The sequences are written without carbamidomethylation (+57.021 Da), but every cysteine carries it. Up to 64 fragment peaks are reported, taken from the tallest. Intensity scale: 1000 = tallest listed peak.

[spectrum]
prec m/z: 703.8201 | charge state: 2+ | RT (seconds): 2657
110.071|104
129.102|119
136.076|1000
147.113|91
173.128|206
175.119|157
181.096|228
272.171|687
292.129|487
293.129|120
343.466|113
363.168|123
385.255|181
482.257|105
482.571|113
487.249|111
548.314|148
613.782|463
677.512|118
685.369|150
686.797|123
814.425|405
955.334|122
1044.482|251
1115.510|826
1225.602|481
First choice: YQADDEHYIPR [very strong]
Formula: C62H87N17O21
Monoisotopic mass: 1405.6262 Da
Mass error: -0.4 ppm
Matched intensity: 71%
Backbone bonds with an ion: 8 of 10
Residues the ladder does not order: Y1-Q2
Labelled peaks:
110.071,H immonium
136.076,Y immonium
175.119,y1
272.171,y2
292.129,b2
363.168,b3
385.255,y3
548.314,y4
613.782,y10-NH3++
685.369,y5
814.425,y6
1044.482,y8
1115.510,y9

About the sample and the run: This sample is of Homo sapiens origin. Fragmentation was carried out by HCD.